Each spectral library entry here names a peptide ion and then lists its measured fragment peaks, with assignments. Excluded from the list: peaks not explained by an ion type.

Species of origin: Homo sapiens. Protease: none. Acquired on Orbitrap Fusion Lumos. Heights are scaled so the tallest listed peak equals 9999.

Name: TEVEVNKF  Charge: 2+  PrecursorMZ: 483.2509
120.081   2084 = Imm-F
166.087   762 = y1
203.103   8527 = a2
231.098   8820 = b2
294.182   1487 = y2
330.167   751 = b3
408.226   2277 = y3
507.294   2968 = y4
618.327   1230 = y5-H2O
636.334   2061 = y5
718.379   831 = y6-NH3
735.406   9999 = y6
864.449   1420 = y7
Estimated confidence: 99%

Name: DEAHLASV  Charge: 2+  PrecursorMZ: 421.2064
102.055   590 = Imm-E
110.072   3344 = Imm-H
118.087   4899 = y1
187.108   872 = y2-H2O
205.119   5649 = y2
209.104   1744 = internal AH
217.082   3401 = a2
245.077   1553 = b2
251.151   986 = internal HL
322.188   3176 = internal AHL
393.226   1459 = internal AHLA
425.179   2873 = a4
453.174   9999 = b4
526.300   518 = y5
538.264   2995 = a5
566.259   9501 = b5
579.326   536 = y6-H2O
597.338   1828 = y6
609.301   1968 = a6
619.285   574 = b6-H2O
637.296   7675 = b6
696.333   682 = a7
706.318   4148 = b7-H2O
724.329   4431 = b7
Estimated confidence: 99%

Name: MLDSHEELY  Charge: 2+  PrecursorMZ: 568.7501
104.053   1201 = Imm-M
136.076   2554 = Imm-Y
182.082   6239 = y1
217.138   4664 = a2
245.133   774 = b2
295.167   845 = y2
469.170   918 = internal DSHE
713.296   1096 = b6
814.343   1193 = a7
842.339   9999 = b7
874.362   784 = y7-H2O
892.372   3523 = y7
927.428   2150 = a8
937.413   593 = b8-H2O
955.423   4955 = b8
1005.456   2537 = y8
Estimated confidence: 99%

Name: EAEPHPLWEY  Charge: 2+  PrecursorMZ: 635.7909
102.055   1859 = a1
110.072   716 = Imm-H
136.076   2976 = Imm-Y
159.092   2430 = Imm-W
173.093   1518 = a2
182.082   8298 = y1
201.088   1487 = b2
235.120   662 = internal PH
293.114   5657 = y2-H2O
311.125   727 = y2
316.130   1164 = internal WE
526.268   1173 = internal PLWE
546.233   2609 = b5-H2O
564.243   1548 = b5
631.337   1211 = internal PHPLW
707.343   2249 = y5
756.371   7273 = b7-H2O
760.381   2961 = internal PHPLWE
774.381   2263 = b7
932.466   1878 = a8
941.455   2174 = y7
942.449   9659 = b8-H2O
960.458   5080 = b8
1052.486   716 = y8-H2O
1070.497   1102 = y8
1071.493   9999 = b9-H2O
1089.503   8383 = b9
Estimated confidence: 99%